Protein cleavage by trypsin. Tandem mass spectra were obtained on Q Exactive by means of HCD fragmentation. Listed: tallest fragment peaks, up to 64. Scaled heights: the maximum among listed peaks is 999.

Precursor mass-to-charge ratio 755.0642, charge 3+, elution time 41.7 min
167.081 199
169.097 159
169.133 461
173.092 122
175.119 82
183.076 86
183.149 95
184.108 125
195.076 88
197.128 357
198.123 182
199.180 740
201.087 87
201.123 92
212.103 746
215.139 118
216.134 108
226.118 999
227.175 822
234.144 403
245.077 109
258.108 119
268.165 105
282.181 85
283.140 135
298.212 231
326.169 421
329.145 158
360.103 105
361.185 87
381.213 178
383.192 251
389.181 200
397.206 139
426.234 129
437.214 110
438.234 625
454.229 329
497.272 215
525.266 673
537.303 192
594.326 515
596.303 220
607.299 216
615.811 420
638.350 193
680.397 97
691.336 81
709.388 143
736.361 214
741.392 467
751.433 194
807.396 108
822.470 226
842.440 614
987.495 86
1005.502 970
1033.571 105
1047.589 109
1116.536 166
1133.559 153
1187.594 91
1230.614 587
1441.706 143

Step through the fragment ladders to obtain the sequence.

At charge 3+, a precursor m/z of 755.0642 gives a neutral mass of 2262.171 Da.

Series: y; read from: C-terminus; start: water plus a proton (19.018):
y2 234.144: +215.126 = a gap that could be K + S
y3 381.213: +147.069 = F
y4 438.234: +57.021 = G
y5 537.303: +99.069 = V
y6 594.326: +57.023 = G
y7 741.392: +147.066 = F
y8 842.440: +101.048 = T
y9 1005.502: +163.062 = Y
y10 1133.559: +128.057 = Q
y11 1230.614: +97.055 = P
y13 1441.706: +211.092 = a gap that could be N + P
Subtracting the last y ion from MH+: 821.47 = a stretch that the mass alone does not identify

Reading from the N-terminal end, the b series starts at a proton (1.007):
b2 227.175: +226.168 = a gap consistent with L/I + L/I
b3 298.212: +71.037 = A
b? 680.397: +382.185 = a stretch that the mass alone does not identify
b? 751.433: +71.036 = A
b? 822.470: +71.037 = A
b? 1033.571: +211.101 = a gap that could be N + P

The steps fix <gap 226.168>A<gap 382.185>AA<gap 211.101>PQYTFGVGF<gap 215.126>, where a mass stands for residues that they leave open.

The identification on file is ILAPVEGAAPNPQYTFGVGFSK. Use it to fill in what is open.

IL weighs 226.168, for the gap of 226.168.
PVEG weighs 382.185, for the gap of 382.185.
PN weighs 211.096, for the gap of 211.101.
SK weighs 215.127, for the gap of 215.126.
The peptide's calculated mass is 2262.168 Da.

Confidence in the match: 0.99
Ions assigned: 169.097 (int. AP) | 169.133 (int. PV-CO) | 184.108 (int. PN-CO) | 197.128 (int. PV) | 198.123 (int. PQ-CO) | 199.180 (a_2) | 212.103 (int. PN) | 216.134 (y_2-H2O) | 226.118 (int. PQ) | 227.175 (b_2) | 234.144 (y_2) | 258.108 (int. EGA) | 268.165 (int. APV) | 282.181 (int. LAP) | 283.140 (int. APN) | 298.212 (b_3) | 326.169 (int. PVE) | 329.145 (int. EGAA) | 361.185 (int. FGVG) | 381.213 (y_3) | 383.192 (int. PVEG) | 389.181 (int. PQY) | 397.206 (int. APVE) | 437.214 (int. PNPQ) | 438.234 (y_4) | 454.229 (int. PVEGA) | 525.266 (int. PVEGAA) | 537.303 (y_5) | 594.326 (y_6) | 607.299 (y_11-NH3 2+) | 615.811 (y_11 2+) | 680.397 (b_7) | 741.392 (y_7) | 751.433 (b_8) | 822.470 (b_9) | 842.440 (y_8) | 987.495 (y_9-H2O) | 1005.502 (y_9) | 1033.571 (b_11) | 1116.536 (y_10-NH3) | 1133.559 (y_10) | 1230.614 (y_11) | 1441.706 (y_13)